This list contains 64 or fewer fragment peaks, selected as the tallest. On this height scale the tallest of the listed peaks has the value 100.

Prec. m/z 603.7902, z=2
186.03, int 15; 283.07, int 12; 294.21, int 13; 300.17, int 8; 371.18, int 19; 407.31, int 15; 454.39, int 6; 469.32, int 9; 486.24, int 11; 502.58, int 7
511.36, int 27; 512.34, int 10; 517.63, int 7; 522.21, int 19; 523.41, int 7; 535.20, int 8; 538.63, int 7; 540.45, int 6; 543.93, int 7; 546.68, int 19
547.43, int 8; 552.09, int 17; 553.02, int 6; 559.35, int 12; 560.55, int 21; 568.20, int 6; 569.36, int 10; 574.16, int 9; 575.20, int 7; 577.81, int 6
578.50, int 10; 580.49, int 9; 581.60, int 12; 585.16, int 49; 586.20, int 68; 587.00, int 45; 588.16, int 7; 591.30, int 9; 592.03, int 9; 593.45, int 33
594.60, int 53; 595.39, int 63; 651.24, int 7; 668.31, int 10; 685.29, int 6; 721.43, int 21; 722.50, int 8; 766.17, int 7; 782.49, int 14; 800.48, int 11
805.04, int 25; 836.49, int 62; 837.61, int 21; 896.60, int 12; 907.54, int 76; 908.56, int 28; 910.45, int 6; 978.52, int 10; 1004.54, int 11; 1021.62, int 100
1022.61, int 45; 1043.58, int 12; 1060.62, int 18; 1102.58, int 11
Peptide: NANADQADLFK
Match probability: 0.99
PTMs: none
Chemical formula: C51H79N15O19
Theoretical neutral mass: 1205.5677 Da
Bonds covered: 9 of 10
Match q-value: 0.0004
Protein: Peptidase M16C associated domain-containing protein (SAMN02745229_02313, A0A1M5ZJ45)
Observed mass: 1205.566 Da
Annotation:
186.03: b2
283.07: b3-NH3
294.21: y2
300.17: b3
371.18: b4
407.31: y3
454.39: y8 2+
486.24: b5
511.36: y9 2+
522.21: y4
523.41: y4 isotope
593.45: y5
594.60: precursor-H2O 2+
668.31: b7-NH3
685.29: b7
721.43: y6
722.50: y6 isotope
800.48: b8
836.49: y7
837.61: y7 isotope
907.54: y8
908.56: y8 isotope
1004.54: y9-NH3
1021.62: y9
1022.61: y9 isotope
1043.58: b10-NH3
1060.62: b10

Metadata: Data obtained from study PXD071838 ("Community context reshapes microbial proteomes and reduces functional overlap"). Protease for the digest: trypsin. Note that fragmentation was by CID. The fragment scans are low resolution (about ±0.5 m/z).